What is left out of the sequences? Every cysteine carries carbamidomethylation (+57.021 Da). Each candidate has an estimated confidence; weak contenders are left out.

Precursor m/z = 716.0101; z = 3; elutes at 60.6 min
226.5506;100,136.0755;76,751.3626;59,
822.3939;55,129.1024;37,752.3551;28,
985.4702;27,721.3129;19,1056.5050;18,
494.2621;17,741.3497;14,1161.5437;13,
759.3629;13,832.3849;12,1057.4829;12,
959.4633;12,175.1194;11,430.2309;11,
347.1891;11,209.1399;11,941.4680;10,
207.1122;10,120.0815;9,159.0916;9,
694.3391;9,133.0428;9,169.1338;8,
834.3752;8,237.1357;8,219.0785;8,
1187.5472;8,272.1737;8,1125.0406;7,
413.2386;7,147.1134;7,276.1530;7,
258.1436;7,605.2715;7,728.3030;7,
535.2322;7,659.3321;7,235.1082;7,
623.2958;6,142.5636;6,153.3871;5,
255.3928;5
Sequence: AKDGAGSATLSMAYAGAEFAEK
Conf.: secure
Mods: none | Elemental formula: C92H144N24O33S | Theoretical neutral mass: 2145.0048 Da | Mass error: +1.7 ppm | Bonds covered: 12 of 21 | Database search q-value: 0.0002 | Source protein: Malate dehydrogenase (FOMPIDRAFT_1024432, S8FKK1) | Precursor neutral mass: 2145.008 Da | Order not fixed by the main ion series: A1-T9, L10-S11
Fragment ions: 147.1134 y1+, 276.1530 y2+, 347.1891 y3+, 494.2621 y4+, 623.2958 y5+, 694.3391 y6+, 751.3626 y7+, 822.3939 y8+, 985.4702 y9+, 1056.5050 y10+, 1187.5472 y11+, 759.3629 b9+, 959.4633 b11+, 1161.5437 b13+, 129.1024 y1-H2O+, 258.1436 y2-H2O+, 741.3497 b9-H2O+, 941.4680 b11-H2O+, 207.1122 int(AY-CO), 219.0785 int(SM), 235.1082 int(AY), 120.0815 F immonium, 136.0755 Y immonium

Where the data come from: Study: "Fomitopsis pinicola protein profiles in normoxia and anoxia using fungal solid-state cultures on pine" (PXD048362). Origin (species): Fomitopsis pinicola. Enzyme used for proteolysis: trypsin. The measurements were made on Orbitrap Exploris 480.